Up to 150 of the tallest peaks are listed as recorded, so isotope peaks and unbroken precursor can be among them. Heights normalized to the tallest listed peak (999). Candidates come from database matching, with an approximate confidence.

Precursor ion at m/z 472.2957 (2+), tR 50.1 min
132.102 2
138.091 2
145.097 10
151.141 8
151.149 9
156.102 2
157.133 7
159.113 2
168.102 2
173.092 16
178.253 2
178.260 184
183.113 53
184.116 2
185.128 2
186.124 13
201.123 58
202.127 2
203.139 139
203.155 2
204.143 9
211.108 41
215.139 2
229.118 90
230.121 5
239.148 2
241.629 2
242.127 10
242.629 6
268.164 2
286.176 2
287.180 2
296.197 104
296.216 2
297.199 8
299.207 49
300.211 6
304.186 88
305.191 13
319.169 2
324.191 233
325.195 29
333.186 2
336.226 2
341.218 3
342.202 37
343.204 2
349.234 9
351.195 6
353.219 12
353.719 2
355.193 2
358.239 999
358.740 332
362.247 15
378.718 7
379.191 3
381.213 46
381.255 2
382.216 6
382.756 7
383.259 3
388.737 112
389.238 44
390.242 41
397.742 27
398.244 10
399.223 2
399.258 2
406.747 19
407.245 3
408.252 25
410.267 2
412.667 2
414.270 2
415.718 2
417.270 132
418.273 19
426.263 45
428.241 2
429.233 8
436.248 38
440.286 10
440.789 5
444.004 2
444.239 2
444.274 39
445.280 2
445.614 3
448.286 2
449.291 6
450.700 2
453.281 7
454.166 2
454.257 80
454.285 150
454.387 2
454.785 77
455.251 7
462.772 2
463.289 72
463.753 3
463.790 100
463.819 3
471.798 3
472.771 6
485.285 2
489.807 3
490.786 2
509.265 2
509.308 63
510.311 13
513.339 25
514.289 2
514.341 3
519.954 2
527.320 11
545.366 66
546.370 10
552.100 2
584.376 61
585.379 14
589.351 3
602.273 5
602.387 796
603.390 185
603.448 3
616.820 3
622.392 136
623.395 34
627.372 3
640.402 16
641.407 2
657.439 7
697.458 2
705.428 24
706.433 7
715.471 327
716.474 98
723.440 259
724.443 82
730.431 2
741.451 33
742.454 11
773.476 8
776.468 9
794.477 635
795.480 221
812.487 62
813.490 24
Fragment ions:
* 132.102 = y1 +L
* 203.139 = y2 +A
* 304.186 = y3 +T
* 417.270 = y4 +I
* 545.366 = y5 +K
* 602.387 = y6 +G
* 715.471 = y7 +I
* 358.239 = y7²⁺
* 229.118 = b2 +EV
* 342.202 = b3 +I
* 399.223 = b4 +G
* 527.320 = b5 +K
* 640.402 = b6 +I
* 741.451 = b7 +T
* 812.487 = b8 +A
* 406.747 = b8²⁺
* 185.128 = y2-H2O
* 286.176 = y3-H2O
* 399.258 = y4-H2O
* 584.376 = y6-H2O
* 697.458 = y7-H2O
* 349.234 = y7-H2O²⁺
* 211.108 = b2-H2O
* 324.191 = b3-H2O
* 381.213 = b4-H2O
* 509.308 = b5-H2O
* 622.392 = b6-H2O
* 723.440 = b7-H2O
* 794.477 = b8-H2O
* 397.742 = b8-H2O²⁺
* 201.123 = a2
* 463.289 = parent-H2O²⁺
* 145.097 = int TA-CO
* 173.092 = int TA
* 186.124 = int GK
* 215.139 = int IT
* 299.207 = int IGK
* 414.270 = int KITA
* 202.127 = a2 M+1
* 204.143 = y2 M+1
* 230.121 = b2 M+1
* 300.211 = int IGK M+1
* 305.191 = y3 M+1
* 325.195 = b3-H2O M+1
* 343.204 = b3 M+1
* 358.740 = y7²⁺ M+1
* 382.216 = b4-H2O M+1
* 398.244 = b8-H2O²⁺ M+1
* 407.245 = b8²⁺ M+1
* 418.273 = y4 M+1
* 510.311 = b5-H2O M+1
* 546.370 = y5 M+1
* 585.379 = y6-H2O M+1
* 603.390 = y6 M+1
* 623.395 = b6-H2O M+1
* 641.407 = b6 M+1
* 716.474 = y7 M+1
* 724.443 = b7-H2O M+1
* 742.454 = b7 M+1
* 795.480 = b8-H2O M+1
* 813.490 = b8 M+1
First choice: EVIGKITAL
Assignment confidence: 0.99
Mods: none | Elemental formula: C43H78N10O13 | Monoisotopic mass: 942.5750 Da | Precursor error: +2.0 ppm | Explained intensity: 80% | Backbone bonds with an ion: 7 of 8 | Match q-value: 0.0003 | Observed mass: 942.577 Da | Order not shown by the fragments: E1-V2

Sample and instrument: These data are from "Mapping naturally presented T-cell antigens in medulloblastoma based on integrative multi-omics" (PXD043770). The sample under study is from Homo sapiens. Conditions of this sample: material: brain tumor tissue; clinical group: medulloblastoma; extract: HLA class I immunoprecipitation (W6/32). No digest: the peptides were measured without adding a protease. Note that the data were acquired on Orbitrap Fusion Lumos with CID fragmentation.